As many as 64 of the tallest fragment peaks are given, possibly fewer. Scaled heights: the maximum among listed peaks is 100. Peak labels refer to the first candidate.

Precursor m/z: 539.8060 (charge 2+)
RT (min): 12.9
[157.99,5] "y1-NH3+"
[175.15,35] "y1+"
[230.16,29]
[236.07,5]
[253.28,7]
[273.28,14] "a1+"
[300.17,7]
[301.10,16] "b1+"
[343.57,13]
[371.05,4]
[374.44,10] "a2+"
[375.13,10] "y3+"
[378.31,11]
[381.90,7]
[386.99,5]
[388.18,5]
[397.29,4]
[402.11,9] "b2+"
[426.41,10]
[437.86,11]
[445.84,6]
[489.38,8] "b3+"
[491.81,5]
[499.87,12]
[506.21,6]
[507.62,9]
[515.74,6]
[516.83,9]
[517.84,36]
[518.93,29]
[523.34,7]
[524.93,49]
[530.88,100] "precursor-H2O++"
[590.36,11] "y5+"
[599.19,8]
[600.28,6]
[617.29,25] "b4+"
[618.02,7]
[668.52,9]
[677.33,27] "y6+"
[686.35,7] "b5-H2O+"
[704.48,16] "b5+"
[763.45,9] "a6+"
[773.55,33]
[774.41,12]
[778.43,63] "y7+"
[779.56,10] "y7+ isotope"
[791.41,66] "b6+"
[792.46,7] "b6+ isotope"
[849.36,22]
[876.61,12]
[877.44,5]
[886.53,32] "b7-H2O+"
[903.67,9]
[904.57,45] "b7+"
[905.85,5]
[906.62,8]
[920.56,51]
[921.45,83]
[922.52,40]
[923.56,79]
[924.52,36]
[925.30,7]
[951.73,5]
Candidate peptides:
1. [TMT6plex]-ATSQSSIR: 95%
Matched intensity: 42% | Bonds covered: 7 of 7 | Protein: Thioredoxin-related transmembrane protein 1 (Tmx1, Q8VBT0) | Location: 258-265 | Protein's organism: Mus musculus | Neutral mass: 1077.597 Da | Order taken from the database: none

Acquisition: The origin of the sample is Mus musculus. The digestion used trypsin. The peptide ions were fragmented by CID; the mass spectrometer was Orbitrap Fusion Lumos. Fragment m/z values are accurate only to about 0.5.